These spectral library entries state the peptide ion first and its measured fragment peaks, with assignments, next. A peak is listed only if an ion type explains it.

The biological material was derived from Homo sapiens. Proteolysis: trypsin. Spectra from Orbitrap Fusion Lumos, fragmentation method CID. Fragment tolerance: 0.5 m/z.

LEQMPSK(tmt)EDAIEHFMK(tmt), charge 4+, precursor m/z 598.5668
215.03 3 a(2)+
243.03 3 b(2)+
371.13 11 b(3)+
372.15 3 b(3)+ 13C
502.17 5 b(4)+
503.20 2 b(4)+ 13C
522.42 3 b(7)++
552.98 3 y(7)++
581.32 3 b(5)-H2O+
610.44 3 y(8)++
630.99 100 y(12)+++
674.79 26 y(9)++
717.25 43 y(14)+++
Certainty: firm, 99%

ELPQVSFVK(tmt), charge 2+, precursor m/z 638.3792
376.24 11 y(1)+
377.26 4 y(1)+ 13C
457.24 2 y(2)-H2O+
475.35 5 y(2)+
517.69 100 y(7)++
549.33 3 b(5)-H2O+
709.46 5 y(4)+
883.41 2 b(8)-NH3+
Certainty: firm, 98%

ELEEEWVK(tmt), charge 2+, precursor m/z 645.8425
354.15 8 b(3)-H2O+
372.20 3 b(3)+
376.27 100 y(1)+
377.18 8 y(1)+ 13C
475.30 76 y(2)+
476.35 9 y(2)+ 13C
483.21 7 b(4)-H2O+
501.19 5 b(4)+
612.17 25 b(5)-H2O+
613.18 8 b(5)-H2O+ 13C
630.22 20 b(5)+
631.08 5 b(5)+ 13C
637.00 18 parent-H2O++
661.40 49 y(3)+
662.43 10 y(3)+ 13C
790.40 14 y(4)+
791.39 4 y(4)+ 13C
816.30 27 b(6)+
817.35 12 b(6)+ 13C
897.29 17 b(7)-H2O+
898.40 5 b(7)-H2O+ 13C
915.39 48 b(7)+
916.40 13 b(7)+ 13C
919.47 11 y(5)+
1048.53 5 y(6)+
Certainty: firm, 99%